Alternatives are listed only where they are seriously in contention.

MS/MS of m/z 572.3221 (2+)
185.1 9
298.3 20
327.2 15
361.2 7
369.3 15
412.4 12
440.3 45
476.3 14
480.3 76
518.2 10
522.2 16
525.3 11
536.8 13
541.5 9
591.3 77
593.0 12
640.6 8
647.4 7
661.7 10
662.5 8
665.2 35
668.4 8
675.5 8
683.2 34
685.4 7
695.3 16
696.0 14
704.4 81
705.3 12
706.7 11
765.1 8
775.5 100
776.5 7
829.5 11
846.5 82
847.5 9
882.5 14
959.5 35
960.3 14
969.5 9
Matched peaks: y3 361.2, y4 476.3, y5 591.3, y6 704.4, y7 775.5, y8 846.5, y9 959.5, y9 2+ 480.3, y10 2+ 536.8, b2 185.1, b3 298.3, b4 369.3, b5 440.3, b7 668.4, b9 882.5, b10 969.5, y8-NH3 829.5, a5 412.4, y6 isotope 705.3, y7 isotope 776.5, y8 isotope 847.5
First choice: AIIAALDDVSR
Reliability: very high
Theoretical neutral mass: 1142.6295 Da | Bonds covered: 10 of 10 | Protein's organism: Gallus gallus | Precursor neutral mass: 1142.630 Da | Residues whose order the peaks leave open: none

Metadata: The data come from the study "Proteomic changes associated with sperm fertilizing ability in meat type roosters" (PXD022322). The sample was prepared from Gallus gallus. Conditions of this sample: material: spermatozoa. Digestion protease: trypsin. Recorded on LTQ Orbitrap Velos. The fragment scans are low resolution (about ±0.5 m/z).